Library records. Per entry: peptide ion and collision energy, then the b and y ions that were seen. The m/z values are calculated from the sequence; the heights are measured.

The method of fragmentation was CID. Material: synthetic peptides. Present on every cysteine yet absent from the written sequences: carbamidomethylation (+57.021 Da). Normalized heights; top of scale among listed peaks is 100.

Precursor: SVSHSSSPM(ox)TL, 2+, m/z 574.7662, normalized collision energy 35
187.108(3%) b2
233.150(25%) y2
274.140(1%) b3
380.185(2%) y3
385.177(1%) b8(2+)
411.199(3%) b4
438.200(1%) y8(2+)
477.238(78%) y4
481.716(7%) y9(2+)
498.231(5%) b5
509.219(100%) b10(2+)
531.250(1%) y10(2+)
564.270(6%) y5
585.263(6%) b6
651.302(2%) y6
672.295(73%) b7
738.334(2%) y7
769.348(2%) b8
875.393(1%) y8
916.383(53%) b9
962.425(10%) y9
1017.431(4%) b10
1061.493(1%) y10

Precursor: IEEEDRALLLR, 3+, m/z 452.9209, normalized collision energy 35
175.119(1%) y1
201.147(1%) y3(2+)
243.134(11%) b2
257.689(1%) y4(2+)
288.203(1%) y2
371.258(2%) y6(2+)
372.177(1%) b3
386.677(1%) b6(2+)
401.287(2%) y3
422.196(2%) b7(2+)
428.772(5%) y7(2+)
478.738(1%) b8(2+)
493.293(6%) y8(2+)
501.219(1%) b4
514.371(1%) y4
535.280(1%) b9(2+)
557.814(100%) y9(2+)
585.408(1%) y5
616.246(1%) b5
622.336(42%) y10(2+)
741.509(1%) y6
772.347(1%) b6
843.384(1%) b7
956.468(1%) b8

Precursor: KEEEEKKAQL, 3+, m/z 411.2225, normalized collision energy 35
132.102(7%) y1
194.097(1%) b3(2+)
258.145(6%) b2
260.160(1%) y2
294.197(18%) y5(2+)
323.140(3%) b5(2+)
331.198(8%) y3
358.719(100%) y6(2+)
423.240(13%) y7(2+)
451.235(2%) b7(2+)
459.293(3%) y4
486.753(3%) b8(2+)
487.761(15%) y8(2+)
516.230(30%) b4
550.783(40%) b9(2+)
552.283(84%) y9(2+)
587.388(4%) y5
645.273(4%) b5
716.430(1%) y6
773.368(1%) b6
845.473(1%) y7
901.463(1%) b7
972.500(1%) b8

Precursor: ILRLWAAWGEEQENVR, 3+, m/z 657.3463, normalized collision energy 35
227.175(2%) b2
259.140(1%) y4(2+)
274.187(12%) y2
323.169(4%) y5(2+)
341.724(2%) b5(2+)
377.242(1%) b6(2+)
383.277(6%) b3
388.230(37%) y3
412.761(13%) b7(2+)
452.212(6%) y7(2+)
480.723(21%) y8(2+)
496.361(6%) b4
505.800(69%) b8(2+)
517.273(51%) y4
534.311(24%) b9(2+)
573.762(98%) y9(2+)
598.832(57%) b10(2+)
609.281(19%) y10(2+)
644.799(15%) y11(2+)
645.331(80%) y5
663.354(5%) b11(2+)
682.440(18%) b5
727.383(51%) b12(2+)
737.839(7%) y12(2+)
753.477(27%) b6
774.374(54%) y6
791.904(25%) b13(2+)
794.381(5%) y13(2+)
824.514(100%) b7
848.926(27%) b14(2+)
872.432(9%) y14(2+)
898.460(83%) b15(2+)
903.417(29%) y7
928.974(2%) y15(2+)
960.438(85%) y8
1010.593(54%) b8
1067.615(15%) b9
1146.517(11%) y9
1196.657(10%) b10
1217.555(1%) y10
1288.592(1%) y11
1325.700(4%) b11
1453.759(1%) b12

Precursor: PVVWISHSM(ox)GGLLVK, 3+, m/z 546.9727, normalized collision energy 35
180.136(1%) y3(2+)
197.128(9%) b2
246.181(1%) y2
265.189(1%) y5(2+)
296.197(5%) b3
359.265(1%) y3
367.217(1%) y7(2+)
410.229(2%) b7(2+)
453.745(1%) b8(2+)
472.349(3%) y4
479.263(3%) y9(2+)
482.276(3%) b4
522.779(5%) y10(2+)
527.263(2%) b9(2+)
529.371(10%) y5
555.774(1%) b10(2+)
579.321(7%) y11(2+)
584.284(1%) b11(2+)
586.392(2%) y6
595.360(1%) b5
640.826(3%) b12(2+)
672.361(30%) y12(2+)
682.392(3%) b6
697.368(3%) b13(2+)
721.895(100%) y13(2+)
733.428(2%) y7
746.903(1%) b14(2+)
771.429(10%) y14(2+)
819.451(1%) b7
820.460(3%) y8
906.483(1%) b8
957.519(1%) y9
1044.551(1%) y10
1157.635(1%) y11
1167.562(1%) b11
1280.646(1%) b12
1393.730(1%) b13

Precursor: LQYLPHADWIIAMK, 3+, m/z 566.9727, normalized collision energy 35
175.099(1%) y3(2+)
242.150(13%) b2
278.153(1%) y2
288.183(1%) y5(2+)
349.190(1%) y3
376.708(1%) b6(2+)
381.223(1%) y6(2+)
405.213(3%) b3
412.227(1%) b7(2+)
462.274(1%) y4
469.740(2%) b8(2+)
474.255(1%) y8(2+)
518.297(1%) b4
542.784(4%) y9(2+)
575.359(1%) y5
591.310(34%) y10(2+)
615.350(1%) b5
619.322(1%) b10(2+)
647.852(6%) y11(2+)
675.864(1%) b11(2+)
711.382(2%) b12(2+)
729.384(100%) y12(2+)
752.409(1%) b6
761.438(2%) y6
793.413(11%) y13(2+)
823.446(1%) b7
876.465(1%) y7
938.473(1%) b8
947.502(3%) y8
1084.561(1%) y9
1124.552(1%) b9
1181.614(2%) y10
1237.636(1%) b10
1294.698(1%) y11
1350.720(1%) b11
1421.758(1%) b12

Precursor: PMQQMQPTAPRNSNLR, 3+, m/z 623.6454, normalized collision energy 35
175.119(1%) y1
229.101(6%) b2
245.143(1%) y4(2+)
288.203(1%) y2
302.164(1%) y5(2+)
357.159(8%) b3
380.215(1%) y6(2+)
402.246(1%) y3
428.741(4%) y7(2+)
464.260(3%) y8(2+)
485.218(10%) b4
489.278(1%) y4
514.783(2%) y9(2+)
563.310(37%) y10(2+)
603.321(1%) y5
616.258(6%) b5
627.339(1%) y11(2+)
690.829(1%) b12(2+)
692.859(41%) y12(2+)
744.317(6%) b6
756.889(60%) y13(2+)
759.422(1%) y6
791.367(1%) b14(2+)
820.918(100%) y14(2+)
841.370(1%) b7
847.909(1%) b15(2+)
856.475(1%) y7
886.438(22%) y15(2+)
927.512(1%) y8
942.417(1%) b8
1013.454(1%) b9
1028.560(1%) y9
1110.507(1%) b10
1467.683(1%) b13

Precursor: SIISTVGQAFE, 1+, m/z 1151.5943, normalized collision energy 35
314.207(1%) b3
366.166(1%) y3
401.239(2%) b4
494.225(4%) y4
502.287(2%) b5
551.246(9%) y5
601.356(12%) b6
650.314(15%) y6
658.377(3%) b7
751.362(17%) y7
786.436(23%) b8
838.394(29%) y8
857.473(100%) b9
951.478(21%) y9
1004.541(57%) b10
1064.562(1%) y10

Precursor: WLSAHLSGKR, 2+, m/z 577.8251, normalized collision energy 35
175.119(9%) y1
298.153(1%) b5(2+)
300.171(14%) b2
303.214(3%) y2
349.209(15%) y6(2+)
360.235(8%) y3
384.727(6%) y7(2+)
387.203(11%) b3
398.211(1%) b7(2+)
426.722(3%) b8(2+)
428.243(81%) y8(2+)
447.267(32%) y4
458.240(5%) b4
484.785(25%) y9(2+)
560.352(100%) y5
595.299(10%) b5
697.410(43%) y6
708.383(13%) b6
768.448(22%) y7
795.415(7%) b7
852.436(3%) b8
855.480(98%) y8
968.564(4%) y9
980.531(19%) b9

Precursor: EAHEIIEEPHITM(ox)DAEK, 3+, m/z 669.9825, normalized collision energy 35
201.087(1%) b2
276.155(2%) y2
305.131(1%) y5(2+)
338.146(6%) b3
347.182(11%) b6(2+)
347.193(11%) y3
411.703(1%) b7(2+)
412.197(1%) y7(2+)
462.219(1%) y4
467.188(7%) b4
476.225(1%) b8(2+)
480.726(10%) y8(2+)
529.253(100%) y9(2+)
580.273(11%) b5
593.280(2%) b10(2+)
593.774(26%) y10(2+)
609.255(2%) y5
649.822(9%) b11(2+)
658.295(66%) y11(2+)
693.357(5%) b6
700.346(1%) b12(2+)
710.303(15%) y6
714.837(51%) y12(2+)
771.379(40%) y13(2+)
773.864(2%) b13(2+)
822.399(29%) b7
823.387(20%) y7
831.377(9%) b14(2+)
835.901(40%) y14(2+)
866.896(2%) b15(2+)
904.430(5%) y15(2+)
931.417(9%) b16(2+)
951.442(23%) b8
960.445(2%) y8
1048.495(1%) b9
1057.498(5%) y9
1186.541(1%) y10
1315.583(1%) y11
1428.667(1%) y12
1541.752(1%) y13

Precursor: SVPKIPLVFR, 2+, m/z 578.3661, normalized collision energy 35
175.119(1%) y1
187.108(1%) b2
263.173(1%) b5(2+)
284.160(1%) b3
316.200(1%) y5(2+)
322.187(1%) y2
368.242(1%) b7(2+)
372.742(1%) y6(2+)
412.255(1%) b4
421.256(1%) y3
436.789(1%) y7(2+)
485.316(100%) y8(2+)
491.310(1%) b9(2+)
525.340(4%) b5
534.340(1%) y4
534.850(1%) y9(2+)
622.392(1%) b6
631.393(25%) y5
735.476(1%) b7
744.477(11%) y6
834.545(1%) b8
872.572(1%) y7
969.624(6%) y8
981.613(1%) b9

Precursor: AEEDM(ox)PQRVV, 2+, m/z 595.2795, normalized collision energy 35
201.087(4%) b2
217.155(4%) y2
330.130(2%) b3
373.205(18%) y6(2+)
373.256(18%) y3
430.718(1%) y7(2+)
445.157(8%) b4
487.206(43%) b8(2+)
495.240(9%) y8(2+)
501.314(5%) y4
536.740(100%) b9(2+)
559.761(1%) y9(2+)
598.367(2%) y5
689.245(1%) b6
745.403(8%) y6
817.303(9%) b7
860.429(7%) y7
973.404(14%) b8
989.472(7%) y8
1072.473(2%) b9
1118.515(1%) y9

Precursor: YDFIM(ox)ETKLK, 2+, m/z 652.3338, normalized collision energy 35
260.197(7%) y2
279.098(14%) b2
309.695(1%) y5(2+)
383.212(3%) y6(2+)
388.292(6%) y3
426.166(27%) b3
489.340(14%) y4
513.289(100%) y8(2+)
539.250(7%) b4
570.802(16%) y9(2+)
579.281(1%) b9(2+)
618.382(17%) y5
686.285(3%) b5
765.417(53%) y6
815.328(8%) b6
878.502(23%) y7
916.376(5%) b7
1025.570(17%) y8
1044.471(8%) b8
1140.597(6%) y9
1157.555(18%) b9

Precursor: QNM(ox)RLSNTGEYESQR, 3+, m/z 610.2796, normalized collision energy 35
175.119(2%) y1
243.109(4%) b2
260.130(2%) y4(2+)
303.178(7%) y2
330.168(4%) b5(2+)
341.661(19%) y5(2+)
390.144(54%) b3
390.210(54%) y3
406.183(4%) y6(2+)
430.706(7%) b7(2+)
434.693(7%) y7(2+)
481.230(26%) b8(2+)
485.217(20%) y8(2+)
519.252(66%) y4
542.239(10%) y9(2+)
546.245(9%) b4
574.262(71%) b10(2+)
585.755(10%) y10(2+)
642.297(30%) y11(2+)
655.793(11%) b11(2+)
659.329(9%) b5
682.315(100%) y5
720.315(24%) b12(2+)
720.347(24%) y12(2+)
746.361(9%) b6
763.831(1%) b13(2+)
793.865(15%) y13(2+)
811.358(37%) y6
850.886(10%) y14(2+)
860.404(10%) b7
868.380(58%) y7
961.452(4%) b8
969.427(15%) y8
1018.473(4%) b9
1083.470(7%) y9
1147.516(3%) b10
1170.502(1%) y10
1283.586(1%) y11
1439.622(1%) b12
1439.687(1%) y12